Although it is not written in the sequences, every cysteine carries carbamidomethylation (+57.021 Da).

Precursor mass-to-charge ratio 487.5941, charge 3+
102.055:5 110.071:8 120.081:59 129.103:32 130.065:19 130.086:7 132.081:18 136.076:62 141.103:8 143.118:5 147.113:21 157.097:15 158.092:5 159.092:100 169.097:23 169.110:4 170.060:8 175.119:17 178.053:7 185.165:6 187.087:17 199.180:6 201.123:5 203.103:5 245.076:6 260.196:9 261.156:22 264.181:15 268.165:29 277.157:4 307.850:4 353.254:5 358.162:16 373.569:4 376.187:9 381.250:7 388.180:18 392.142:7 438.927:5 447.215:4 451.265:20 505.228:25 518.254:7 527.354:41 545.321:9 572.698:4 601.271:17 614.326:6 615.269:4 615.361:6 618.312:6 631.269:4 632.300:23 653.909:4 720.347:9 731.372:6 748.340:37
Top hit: WREEFWPAVLK
Match confidence: 0.99
Monoisotopic mass: 1459.7612 Da
Precursor error: -0.5 ppm
Bonds covered: 5 of 10
Explained peaks: 102.06 (imm(E)), 120.08 (imm(F)), 129.10 (y1-18), 130.09 (y1-17), 147.11 (y1), 159.09 (imm(W)), 260.20 (y2), 264.18 (y5^2+), 268.17 (internal-PAV), 381.25 (internal-PAVL), 527.35 (y5), 601.27 (b4), 720.35 (a5), 748.34 (b5)

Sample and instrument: Material from Nematostella vectensis was analysed. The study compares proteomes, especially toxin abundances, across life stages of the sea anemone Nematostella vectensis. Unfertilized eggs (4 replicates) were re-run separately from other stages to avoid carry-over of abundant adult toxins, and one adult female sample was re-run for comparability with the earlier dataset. Proteins were proteolysed with trypsin. Data were collected with HCD fragmentation on Q Exactive.